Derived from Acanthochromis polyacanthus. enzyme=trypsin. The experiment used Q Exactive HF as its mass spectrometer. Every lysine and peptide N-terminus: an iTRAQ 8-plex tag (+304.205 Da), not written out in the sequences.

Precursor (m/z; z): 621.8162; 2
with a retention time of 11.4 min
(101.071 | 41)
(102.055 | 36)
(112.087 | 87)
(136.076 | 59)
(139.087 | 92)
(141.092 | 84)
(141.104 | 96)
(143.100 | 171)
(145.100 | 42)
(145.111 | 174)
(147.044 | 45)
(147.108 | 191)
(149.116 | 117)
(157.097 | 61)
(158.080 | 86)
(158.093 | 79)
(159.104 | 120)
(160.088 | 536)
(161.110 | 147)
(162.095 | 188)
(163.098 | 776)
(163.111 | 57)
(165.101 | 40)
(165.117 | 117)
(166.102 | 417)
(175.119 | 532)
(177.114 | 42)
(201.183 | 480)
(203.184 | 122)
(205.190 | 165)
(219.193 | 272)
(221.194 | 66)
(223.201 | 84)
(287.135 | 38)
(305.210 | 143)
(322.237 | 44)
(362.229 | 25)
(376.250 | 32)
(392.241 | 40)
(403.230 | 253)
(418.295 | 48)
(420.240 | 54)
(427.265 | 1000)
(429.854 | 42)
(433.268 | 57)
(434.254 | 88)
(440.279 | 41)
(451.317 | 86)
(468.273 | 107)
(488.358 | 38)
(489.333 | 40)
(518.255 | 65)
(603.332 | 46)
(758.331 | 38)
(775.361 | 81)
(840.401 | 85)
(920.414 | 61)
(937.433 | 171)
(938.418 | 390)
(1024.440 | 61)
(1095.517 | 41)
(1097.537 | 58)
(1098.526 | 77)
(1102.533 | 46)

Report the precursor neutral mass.
Neutral mass: 1241.618 Da; formula: (m/z − 1.00728) × 2.

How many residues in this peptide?
The peptide has 7 residues.

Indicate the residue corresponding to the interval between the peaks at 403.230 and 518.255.
A residue mass of 115.027, that of aspartate (D), matches the observed gap of 115.025.

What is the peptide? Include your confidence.
YQEDVER [0.98]

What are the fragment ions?
- 175.119: y1
- 403.230: y3
- 518.255: y4
- 775.361: y6
- 468.273: b1
- 840.401: b4
- 158.093: y1-NH3
- 287.135: y2-NH3
- 758.331: y6-NH3
- 440.279: a1
- 101.071: Q immonium
- 102.055: E immonium
- 112.087: R-NH3 immonium
- 136.076: Y immonium
- 305.210: tag ion

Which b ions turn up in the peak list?
b1 and b4.